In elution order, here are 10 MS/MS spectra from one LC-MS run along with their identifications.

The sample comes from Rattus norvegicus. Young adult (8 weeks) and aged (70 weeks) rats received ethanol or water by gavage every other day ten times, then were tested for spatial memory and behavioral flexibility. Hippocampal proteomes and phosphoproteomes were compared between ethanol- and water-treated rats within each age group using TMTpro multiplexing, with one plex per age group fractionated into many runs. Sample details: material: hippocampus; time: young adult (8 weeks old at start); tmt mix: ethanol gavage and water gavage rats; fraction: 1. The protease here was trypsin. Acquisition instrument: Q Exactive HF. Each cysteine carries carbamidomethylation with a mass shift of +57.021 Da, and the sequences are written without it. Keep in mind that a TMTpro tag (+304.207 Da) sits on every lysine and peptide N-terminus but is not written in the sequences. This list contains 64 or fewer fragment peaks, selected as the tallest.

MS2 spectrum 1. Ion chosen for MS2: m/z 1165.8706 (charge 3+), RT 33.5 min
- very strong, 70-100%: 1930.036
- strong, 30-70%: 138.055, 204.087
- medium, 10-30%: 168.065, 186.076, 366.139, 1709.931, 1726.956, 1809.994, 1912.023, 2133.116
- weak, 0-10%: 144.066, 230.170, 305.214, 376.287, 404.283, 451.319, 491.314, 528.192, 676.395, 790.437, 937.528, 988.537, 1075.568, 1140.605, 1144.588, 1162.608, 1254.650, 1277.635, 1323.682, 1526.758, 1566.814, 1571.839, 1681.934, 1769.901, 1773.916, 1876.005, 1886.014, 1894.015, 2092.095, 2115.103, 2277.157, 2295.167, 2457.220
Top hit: VSGQNPTSSNK plus an N-glycan near 1769 Da; its composition is open - 90%
Identified fragments:
ion	m/z
Y1	1930.04
HexNAc	204.09
HexNAc fragment	138.06
Y0	1726.96
Y2	2133.12
HexNAc-2H2O	168.07
HexHexNAc	366.14
HexNAc-H2O	186.08
Y3	2295.17
b5	790.44
HexNAc fragment	144.07
b1	404.28
b4	676.40
Y4	2457.22
Hex2HexNAc	528.19
b7	988.54
y1	451.32
b9-H2O	1144.59
b9	1162.61
b8	1075.57
tag ion	305.21
y10	1323.68
y6	937.53
b2	491.31
a1	376.29

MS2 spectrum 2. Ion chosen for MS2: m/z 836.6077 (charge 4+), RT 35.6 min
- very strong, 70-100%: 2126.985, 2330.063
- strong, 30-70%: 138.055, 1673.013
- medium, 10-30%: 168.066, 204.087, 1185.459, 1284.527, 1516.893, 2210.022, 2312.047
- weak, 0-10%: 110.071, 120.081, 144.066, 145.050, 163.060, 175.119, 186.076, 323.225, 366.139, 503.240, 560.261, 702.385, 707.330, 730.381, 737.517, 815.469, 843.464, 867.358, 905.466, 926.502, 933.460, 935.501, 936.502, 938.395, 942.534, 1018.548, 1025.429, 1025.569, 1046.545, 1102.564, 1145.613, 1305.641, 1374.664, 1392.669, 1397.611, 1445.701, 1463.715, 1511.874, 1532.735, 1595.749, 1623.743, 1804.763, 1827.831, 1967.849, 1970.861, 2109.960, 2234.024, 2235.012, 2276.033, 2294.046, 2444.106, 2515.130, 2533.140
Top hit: N(HexNAc2Hex5)SSHLVCSACFGPCAR - 90%
Modified residues: an N-glycan of composition HexNAc2Hex5 on N1 | Calculated mass: 3342.4009 Da | Backbone bonds with an ion: 10 of 15 | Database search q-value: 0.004
Identified fragments:
ion	m/z
Y1	2330.06
Y0	2126.99
HexNAc fragment	138.06
HexNAc	204.09
y10	1185.46
y11	1284.53
HexNAc-2H2O	168.07
y5	560.26
y9	1025.43
y7	867.36
y6	707.33
HexNAc-H2O	186.08
y12	1397.61
Y2	2533.14
b5	843.46
y4	503.24
y8	938.40
b4	730.38
b6	942.53
HexHexNAc	366.14
HexNAc fragment	144.07
a4	702.39
a5	815.47
y1	175.12
imm(F)	120.08
b7	1102.56
imm(H)	110.07

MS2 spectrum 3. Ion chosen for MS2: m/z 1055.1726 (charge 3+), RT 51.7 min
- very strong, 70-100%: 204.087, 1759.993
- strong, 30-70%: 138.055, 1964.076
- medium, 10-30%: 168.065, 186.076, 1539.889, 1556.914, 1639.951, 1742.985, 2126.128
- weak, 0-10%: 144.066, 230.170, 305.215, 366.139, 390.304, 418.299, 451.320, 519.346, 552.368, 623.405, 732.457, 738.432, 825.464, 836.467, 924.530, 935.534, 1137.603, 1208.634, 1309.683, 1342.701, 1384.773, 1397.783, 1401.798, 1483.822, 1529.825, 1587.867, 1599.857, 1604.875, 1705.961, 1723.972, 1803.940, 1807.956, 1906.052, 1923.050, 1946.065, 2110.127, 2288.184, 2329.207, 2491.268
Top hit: ITN(HexNAc4Hex4Fuc1)VSDATK - 90%
Modified residues: an N-glycan of composition HexNAc4Hex4Fuc1 on N3 | Calculated mass: 3162.4934 Da | Backbone bonds with an ion: 8 of 8 | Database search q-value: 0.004
Identified fragments:
ion	m/z
Y1	1759.99
HexNAc	204.09
HexNAc fragment	138.06
Y0	1556.91
HexNAc-H2O	186.08
HexNAc-2H2O	168.07
HexNAc fragment	144.07
y3	623.41
y5	825.46
HexHexNAc	366.14
b1	418.30
y1	451.32
Y1+Fuc	1906.05
y2	552.37
y4	738.43
b4	732.46
y6	924.53
b2	519.35
tag ion	305.22
a1	390.30

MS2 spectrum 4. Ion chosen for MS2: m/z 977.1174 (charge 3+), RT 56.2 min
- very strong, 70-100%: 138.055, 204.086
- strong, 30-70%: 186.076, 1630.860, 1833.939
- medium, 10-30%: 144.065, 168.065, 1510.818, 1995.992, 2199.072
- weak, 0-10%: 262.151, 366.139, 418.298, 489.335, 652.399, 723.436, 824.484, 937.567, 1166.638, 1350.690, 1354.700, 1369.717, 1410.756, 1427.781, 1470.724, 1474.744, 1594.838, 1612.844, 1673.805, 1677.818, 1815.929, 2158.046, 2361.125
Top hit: LAYATIN(HexNAc5Hex3)DSR - 90%
Modified residues: an N-glycan of composition HexNAc5Hex3 on N7 | Calculated mass: 2928.3294 Da | Backbone bonds with an ion: 7 of 9 | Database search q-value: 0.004
Identified fragments:
ion	m/z
HexNAc	204.09
HexNAc fragment	138.06
Y1	1630.86
Y2	1833.94
HexNAc-H2O	186.08
HexNAc-2H2O	168.07
Y3	1995.99
HexNAc fragment	144.07
y2	262.15
Y4	2158.05
Y0	1427.78
b1	418.30
HexHexNAc	366.14
b2	489.34
b3	652.40
b4	723.44
b5	824.48
b8	1166.64
b6	937.57

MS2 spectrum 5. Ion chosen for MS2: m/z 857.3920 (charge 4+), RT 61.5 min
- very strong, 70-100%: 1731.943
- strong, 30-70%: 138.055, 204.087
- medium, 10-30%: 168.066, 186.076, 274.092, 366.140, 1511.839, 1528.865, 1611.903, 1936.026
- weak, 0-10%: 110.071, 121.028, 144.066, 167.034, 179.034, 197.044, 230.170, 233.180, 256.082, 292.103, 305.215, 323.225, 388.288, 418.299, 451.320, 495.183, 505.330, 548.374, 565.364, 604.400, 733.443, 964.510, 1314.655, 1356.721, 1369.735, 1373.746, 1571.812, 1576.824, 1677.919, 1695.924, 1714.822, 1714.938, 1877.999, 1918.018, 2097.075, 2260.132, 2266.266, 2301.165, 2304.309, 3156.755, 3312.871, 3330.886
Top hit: LSVECAN(HexNAc4Hex4Fuc1NeuAc1)K - 90%
Modified residues: an N-glycan of composition HexNAc4Hex4Fuc1NeuAc1 on N7 | Calculated mass: 3425.5397 Da | Backbone bonds with an ion: 6 of 7 | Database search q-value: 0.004
Identified fragments:
ion	m/z
Y1	1731.94
HexNAc	204.09
HexNAc fragment	138.06
Y0	1528.87
NeuAc-H2O	274.09
HexNAc-H2O	186.08
HexHexNAc	366.14
HexNAc-2H2O	168.07
Y3	2097.08
HexNAc fragment	144.07
NeuAc	292.10
y1	451.32
b4	733.44
b1	418.30
tag ion	305.22
Y1+Fuc	1878.00
b3	604.40
b6	964.51
b2	505.33
y2	565.36

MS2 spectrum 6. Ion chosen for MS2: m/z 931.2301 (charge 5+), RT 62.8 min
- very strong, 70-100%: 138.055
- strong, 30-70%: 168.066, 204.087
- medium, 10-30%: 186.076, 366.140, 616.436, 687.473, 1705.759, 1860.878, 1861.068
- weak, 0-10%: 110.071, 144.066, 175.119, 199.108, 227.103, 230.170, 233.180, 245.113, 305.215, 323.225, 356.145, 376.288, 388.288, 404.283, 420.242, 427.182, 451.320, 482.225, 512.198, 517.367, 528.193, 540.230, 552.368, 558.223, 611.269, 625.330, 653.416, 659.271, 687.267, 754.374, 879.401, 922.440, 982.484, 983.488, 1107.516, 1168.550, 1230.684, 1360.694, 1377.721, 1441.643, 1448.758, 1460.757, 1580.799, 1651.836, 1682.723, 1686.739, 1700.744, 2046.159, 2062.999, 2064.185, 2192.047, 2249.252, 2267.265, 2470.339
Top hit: VLVAPPSEEANTTK with an N-glycan of about 2588 Da, composition not settled - 90%
Identified fragments:
ion	m/z
HexNAc fragment	138.06
HexNAc	204.09
HexNAc-2H2O	168.07
b4	687.47
HexHexNAc	366.14
HexNAc-H2O	186.08
b3	616.44
Y1	2267.27
b1	404.28
b2	517.37
y10	1377.72
HexNAc fragment	144.07
Y0	2064.19
y1	451.32
y10-NH3	1360.69
y2	552.37
tag ion	305.22
a1	376.29
y3	653.42
Hex2HexNAc	528.19
HexHexNAcFuc	512.20
internal-PPSEEA	611.27
Y2	2470.34
y11	1448.76
internal-PPSEE	540.23

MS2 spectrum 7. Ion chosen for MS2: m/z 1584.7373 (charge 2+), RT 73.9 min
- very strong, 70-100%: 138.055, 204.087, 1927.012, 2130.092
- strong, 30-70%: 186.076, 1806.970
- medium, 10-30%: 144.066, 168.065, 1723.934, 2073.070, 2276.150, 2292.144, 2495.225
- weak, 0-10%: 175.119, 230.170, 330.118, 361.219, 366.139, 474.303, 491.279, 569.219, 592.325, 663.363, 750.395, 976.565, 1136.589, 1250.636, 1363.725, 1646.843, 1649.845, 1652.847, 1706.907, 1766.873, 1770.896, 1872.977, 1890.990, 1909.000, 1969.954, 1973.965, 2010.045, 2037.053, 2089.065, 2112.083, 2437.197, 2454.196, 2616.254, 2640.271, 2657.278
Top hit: GETASLLCN(HexNAc4Hex3Fuc1)ISVR - 90%
Modified residues: an N-glycan of composition HexNAc4Hex3Fuc1 on N9 | Calculated mass: 3167.4598 Da | Backbone bonds with an ion: 9 of 12 | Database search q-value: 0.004
Identified fragments:
ion	m/z
Y1	1927.01
Y2	2130.09
HexNAc	204.09
HexNAc fragment	138.06
HexNAc-H2O	186.08
HexNAc-2H2O	168.07
Y3	2292.14
Y1+Fuc	2073.07
Y0	1723.93
HexNAc fragment	144.07
Y2+Fuc	2276.15
Y4	2454.20
HexHexNAc	366.14
b7	976.57
b4	663.36
y1	175.12
b5	750.40
b2	491.28
b8	1136.59
b3	592.33
y3	361.22
b10	1363.73
y4	474.30
Y5	2616.25
b9	1250.64

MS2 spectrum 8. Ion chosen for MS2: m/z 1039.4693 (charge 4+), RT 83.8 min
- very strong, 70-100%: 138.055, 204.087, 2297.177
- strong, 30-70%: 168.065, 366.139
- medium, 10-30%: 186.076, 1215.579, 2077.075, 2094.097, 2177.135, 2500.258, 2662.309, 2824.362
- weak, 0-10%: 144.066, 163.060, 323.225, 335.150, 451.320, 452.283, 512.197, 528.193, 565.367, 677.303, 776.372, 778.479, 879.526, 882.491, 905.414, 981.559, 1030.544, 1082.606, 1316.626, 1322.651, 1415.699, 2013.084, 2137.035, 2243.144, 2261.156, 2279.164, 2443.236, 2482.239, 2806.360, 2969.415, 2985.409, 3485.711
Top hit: FLNVTPNVEVNVECR carrying about 2061 Da of N-glycan of unsettled composition - 90%
Identified fragments:
ion	m/z
HexNAc fragment	138.06
Y1	2297.18
HexNAc	204.09
HexNAc-2H2O	168.07
HexHexNAc	366.14
Y0	2094.10
HexNAc-H2O	186.08
Y2	2500.26
y10	1215.58
Y4	2824.36
Y3	2662.31
y11	1316.63
HexHexNAcFuc	512.20
HexNAc fragment	144.07
Y1+Fuc	2443.24
y7	905.41
b1	452.28
y6	776.37
Hex2HexNAc	528.19
b4	778.48
b2	565.37
y5	677.30
y2	335.15
b5	879.53
y12	1415.70

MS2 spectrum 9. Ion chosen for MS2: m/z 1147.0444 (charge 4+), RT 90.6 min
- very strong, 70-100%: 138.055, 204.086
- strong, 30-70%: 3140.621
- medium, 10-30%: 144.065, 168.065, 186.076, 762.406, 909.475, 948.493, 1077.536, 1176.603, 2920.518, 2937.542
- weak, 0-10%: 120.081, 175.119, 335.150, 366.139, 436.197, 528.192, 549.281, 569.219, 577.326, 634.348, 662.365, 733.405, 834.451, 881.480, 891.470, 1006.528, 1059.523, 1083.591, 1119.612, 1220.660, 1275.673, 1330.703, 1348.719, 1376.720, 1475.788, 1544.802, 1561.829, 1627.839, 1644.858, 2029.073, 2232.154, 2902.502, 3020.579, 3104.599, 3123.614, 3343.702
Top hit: GSQGQFPLTQNVTVVEGGTAILTCR with an N-glycan of about 1648 Da, composition not settled - 90%
Identified fragments:
ion	m/z
HexNAc	204.09
HexNAc fragment	138.06
Y1	3140.62
HexNAc-H2O	186.08
b6	909.48
HexNAc-2H2O	168.07
Y0	2937.54
y11	1176.60
HexNAc fragment	144.07
y9	948.49
b5	762.41
y10	1077.54
y13	1376.72
HexHexNAc	366.14
b8	1119.61
b12	1561.83
y4	549.28
Y2	3343.70
y12	1275.67
b9	1220.66
y6	733.41
a6	881.48
y5	662.37
y8	891.47
y3	436.20
b3	577.33
b10	1348.72
b12-NH3	1544.80
y14	1475.79
b4	634.35
y7	834.45
b13-H2O	1644.86
y1	175.12
y2	335.15
imm(F)	120.08
b10-H2O	1330.70
b7	1006.53
y19	2029.07
Hex2HexNAc	528.19
y10-H2O	1059.52

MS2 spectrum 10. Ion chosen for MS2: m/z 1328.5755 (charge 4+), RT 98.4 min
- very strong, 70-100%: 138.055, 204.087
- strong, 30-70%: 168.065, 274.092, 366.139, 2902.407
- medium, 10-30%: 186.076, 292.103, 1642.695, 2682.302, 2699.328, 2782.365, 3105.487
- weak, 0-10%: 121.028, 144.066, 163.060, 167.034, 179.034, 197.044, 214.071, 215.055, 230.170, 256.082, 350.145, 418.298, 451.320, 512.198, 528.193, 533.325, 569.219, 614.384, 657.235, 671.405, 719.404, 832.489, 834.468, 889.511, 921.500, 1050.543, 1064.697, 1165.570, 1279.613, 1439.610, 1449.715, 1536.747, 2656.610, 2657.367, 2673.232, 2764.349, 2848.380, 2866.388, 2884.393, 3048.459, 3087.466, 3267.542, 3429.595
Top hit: LDWLGNCSGLNDESYGYK carrying about 2612 Da of N-glycan of unsettled composition - 90%
Identified fragments:
ion	m/z
HexNAc	204.09
HexNAc fragment	138.06
Y1	2902.41
NeuAc-H2O	274.09
HexHexNAc	366.14
HexNAc-2H2O	168.07
HexNAc-H2O	186.08
Y0	2699.33
Y2	3105.49
NeuAc	292.10
HexNAc fragment	144.07
y3	671.41
b2	533.33
HexHexNAcNeuAc	657.24
y1	451.32
b4	832.49
Y3	3267.54
Y1+Fuc	3048.46
y5	921.50
y6	1050.54
y8	1279.61
y4	834.47
HexHexNAcFuc	512.20
b3	719.40
b1	418.30
Hex2HexNAc	528.19
y11	1536.75
y10	1449.72
y7	1165.57
Y4	3429.60
y2	614.38
b5	889.51